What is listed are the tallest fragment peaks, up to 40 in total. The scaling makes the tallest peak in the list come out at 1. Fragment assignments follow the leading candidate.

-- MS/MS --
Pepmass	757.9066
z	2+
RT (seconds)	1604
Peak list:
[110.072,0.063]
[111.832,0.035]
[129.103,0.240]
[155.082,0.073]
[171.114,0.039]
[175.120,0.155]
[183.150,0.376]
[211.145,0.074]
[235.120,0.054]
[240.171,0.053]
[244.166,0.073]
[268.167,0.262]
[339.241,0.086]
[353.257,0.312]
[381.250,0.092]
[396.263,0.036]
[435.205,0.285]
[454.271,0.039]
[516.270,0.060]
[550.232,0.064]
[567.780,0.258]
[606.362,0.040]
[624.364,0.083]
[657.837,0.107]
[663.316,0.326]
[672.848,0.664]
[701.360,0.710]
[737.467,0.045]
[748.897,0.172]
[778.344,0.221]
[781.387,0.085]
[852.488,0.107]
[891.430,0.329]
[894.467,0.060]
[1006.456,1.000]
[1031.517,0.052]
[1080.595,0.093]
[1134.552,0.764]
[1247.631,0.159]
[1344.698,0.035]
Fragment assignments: {"175.120": "y1 +R", "435.205": "y3 +ME", "550.232": "y4 +D", "663.316": "y5 +L", "778.344": "y6 +D", "891.430": "y7 +L", "1006.456": "y8 +D", "1134.552": "y9 +K", "567.780": "y9++", "1247.631": "y10 +I", "1344.698": "y11 +P", "672.848": "y11++", "701.360": "y12++ +G", "171.114": "b2 +LG", "268.167": "b3 +P", "381.250": "b4 +I", "852.488": "b8", "1080.595": "b10 +LD", "606.362": "b6-H2O", "240.171": "a3", "353.257": "a4", "748.897": "p-H2O++", "155.082": "int GP", "183.150": "int PI-CO", "211.145": "int PI", "339.241": "int PIK", "396.263": "int GPIK", "454.271": "int PIKD"}
Suggested sequence: LGPIKDLDLDMER
Probability: 0.99
PTMs: none
Elemental formula: C65H111N17O22S
Calculated monoisotopic mass: 1513.7810 Da
Precursor error: +11.6 ppm
Intensity explained: 88%
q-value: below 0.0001
Protein's organism: Acididesulfobacillus acetoxydans
Observed mass: 1513.799 Da

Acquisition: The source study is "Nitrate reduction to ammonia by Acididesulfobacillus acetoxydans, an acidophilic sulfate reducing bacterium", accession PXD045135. In terms of species, the sample is from Acididesulfobacillus acetoxydans. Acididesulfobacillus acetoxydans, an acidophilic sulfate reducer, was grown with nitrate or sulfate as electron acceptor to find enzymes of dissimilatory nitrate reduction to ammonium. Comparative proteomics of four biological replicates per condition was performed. Sample conditions: strain: DSM 29876; material: cells; medium: anoxic basal medium with glycerol and yeast extract; time: mid-exponential phase; treatment: nitrate as electron acceptor (20 mM nitrate). The proteins underwent trypsin digestion. MS instrument: Orbitrap Exploris 480 | fragmentation: HCD.